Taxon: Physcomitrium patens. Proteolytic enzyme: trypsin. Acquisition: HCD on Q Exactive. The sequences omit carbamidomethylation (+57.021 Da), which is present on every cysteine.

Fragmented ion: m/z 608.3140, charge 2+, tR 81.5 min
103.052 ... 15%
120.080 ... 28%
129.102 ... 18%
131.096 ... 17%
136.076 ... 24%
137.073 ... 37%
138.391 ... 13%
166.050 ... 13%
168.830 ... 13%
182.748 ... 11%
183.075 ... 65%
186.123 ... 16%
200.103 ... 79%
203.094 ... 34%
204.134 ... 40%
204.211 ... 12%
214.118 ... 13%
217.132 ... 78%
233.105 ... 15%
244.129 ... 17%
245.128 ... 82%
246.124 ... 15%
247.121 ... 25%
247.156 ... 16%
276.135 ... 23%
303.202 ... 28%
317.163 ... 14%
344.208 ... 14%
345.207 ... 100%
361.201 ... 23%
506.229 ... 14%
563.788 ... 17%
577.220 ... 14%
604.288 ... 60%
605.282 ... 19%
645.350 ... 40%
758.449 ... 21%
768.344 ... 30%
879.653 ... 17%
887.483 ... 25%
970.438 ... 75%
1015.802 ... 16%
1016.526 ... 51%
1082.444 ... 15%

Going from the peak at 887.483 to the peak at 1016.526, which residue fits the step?
Observed difference: 129.043. Matching residue: glutamate (E). Residue mass: 129.043.

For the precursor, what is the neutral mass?
Subtract 1.00728 from the m/z and multiply the result by 2: 1214.613 Da.

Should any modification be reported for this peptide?
No.

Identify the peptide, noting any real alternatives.
AQEEIDQVVGK (very high)

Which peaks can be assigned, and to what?
200.103 b2, 183.075 b2-NH3, 1016.526 y9, 645.350 y6, 204.134 y2, 303.202 y3, 887.483 y8, 129.102 y1-H2O, 563.788 y10-H2O++, 186.123 y2-H2O

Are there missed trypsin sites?
Count: 0.